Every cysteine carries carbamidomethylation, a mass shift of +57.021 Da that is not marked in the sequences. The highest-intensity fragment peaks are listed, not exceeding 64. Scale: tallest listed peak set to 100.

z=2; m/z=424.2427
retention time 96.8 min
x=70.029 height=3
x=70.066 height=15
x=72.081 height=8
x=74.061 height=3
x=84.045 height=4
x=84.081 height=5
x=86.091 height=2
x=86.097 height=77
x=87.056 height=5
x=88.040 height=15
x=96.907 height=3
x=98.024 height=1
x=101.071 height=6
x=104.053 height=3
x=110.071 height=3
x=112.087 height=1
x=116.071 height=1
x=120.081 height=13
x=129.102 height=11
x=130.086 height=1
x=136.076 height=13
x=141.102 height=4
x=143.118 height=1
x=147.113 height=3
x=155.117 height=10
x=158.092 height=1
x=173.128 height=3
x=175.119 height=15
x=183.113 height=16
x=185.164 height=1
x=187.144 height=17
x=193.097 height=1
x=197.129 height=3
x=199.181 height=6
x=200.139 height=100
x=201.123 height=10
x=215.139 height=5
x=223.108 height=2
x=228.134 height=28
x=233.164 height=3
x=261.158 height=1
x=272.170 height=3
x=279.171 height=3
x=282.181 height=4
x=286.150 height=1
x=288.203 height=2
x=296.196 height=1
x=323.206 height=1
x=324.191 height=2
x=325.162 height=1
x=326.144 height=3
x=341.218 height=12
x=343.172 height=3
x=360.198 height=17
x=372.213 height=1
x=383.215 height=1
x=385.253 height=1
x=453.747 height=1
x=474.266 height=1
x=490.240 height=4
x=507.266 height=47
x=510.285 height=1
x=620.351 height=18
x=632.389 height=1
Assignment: NLIFGQR, 0.80; or another sequence or form, 0.20
Neutral mass: 846.471 Da
Ions assigned:
m/z 84.05: immonium Q-NH3
m/z 86.10: immonium L/I
m/z 87.06: a1
m/z 101.07: immonium Q
m/z 112.09: immonium R-NH3
m/z 120.08: immonium F
m/z 158.09: y1-NH3
m/z 175.12: y1
m/z 200.14: a2
m/z 228.13: b2
m/z 233.16: internal-IF-CO
m/z 261.16: internal-IF
m/z 286.15: y2-NH3
m/z 323.21: b3-H2O
m/z 324.19: b3-NH3
m/z 341.22: b3
m/z 343.17: y3-NH3
m/z 360.20: y3
m/z 490.24: y4-NH3
m/z 507.27: y4
m/z 620.35: y5

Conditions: Species sampled: Phormidium sp. OSCR. Sample conditions: material: cell pellet; treatment: 13C-bicarbonate (2% 13C); setting: stirred photobioreactor, 16:8 h light:dark. Peptides were generated by digestion with trypsin. Instrument: Q Exactive; fragmentation: HCD.